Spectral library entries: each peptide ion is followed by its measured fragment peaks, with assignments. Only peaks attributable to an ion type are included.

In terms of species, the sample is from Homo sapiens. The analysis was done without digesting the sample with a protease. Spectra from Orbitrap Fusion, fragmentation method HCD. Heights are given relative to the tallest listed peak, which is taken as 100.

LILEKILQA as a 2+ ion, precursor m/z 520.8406
84.044 11 immonium E-18
84.081 10 immonium K-17
86.096 100 immonium L/I
102.055 16 immonium E
199.181 56 a2
200.103 5 y2-18
218.114 6 y2
227.176 38 b2
243.134 5 internal LE
371.229 8 internal LEK
476.316 10 b8^2
484.314 15 internal ILEK
572.378 5 y5
597.398 9 b5
701.420 10 y6
710.481 4 b6
814.503 59 y7
823.565 6 b7
Certainty: confident

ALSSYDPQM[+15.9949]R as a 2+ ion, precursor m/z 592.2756
86.096 28 immonium L/I
136.076 16 immonium Y
147.077 4 internal SS-28
157.134 68 a2
175.071 6 internal SS
175.119 9 y1
185.129 38 b2
223.108 6 internal SY-28
226.119 8 internal PQ
251.103 4 internal SY
254.151 5 b3-18
272.161 11 b3
279.098 5 internal YD
341.182 8 b4-18
413.183 4 y6^2
453.162 6 internal SSYD
483.268 100 y4-64
491.209 5 y8-18^2
500.214 32 y8^2
504.246 6 b5-18
522.257 6 b5
547.267 80 y4
583.270 29 precursor-18^2
598.295 8 y5-64
637.283 12 b6
662.293 40 y5
761.359 6 y6-64
825.356 25 y6
848.390 11 y7-64
912.388 24 y7
935.422 30 y8-64
981.406 3 y8-18
999.419 65 y8
Certainty: confident

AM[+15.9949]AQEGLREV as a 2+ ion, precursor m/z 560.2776
86.096 7 immonium L/I
155.082 15 b2-64
191.084 3 a2
200.103 5 internal AQ
219.080 29 b2
226.119 4 b3-64
229.118 4 y2-18
290.117 10 b3
386.204 4 y3-17
403.230 14 y3
418.176 4 b4
501.738 9 b9^2
516.314 4 y4
524.758 3 y9^2
528.278 14 precursor-64^2
547.218 4 b5
551.272 7 precursor-18^2
573.336 35 y5
684.366 4 y6-18
702.378 35 y6
717.323 5 b7
813.411 8 y7-17
830.436 25 y7
873.424 5 b8
884.452 3 y8-17
901.472 100 y8
Certainty: confident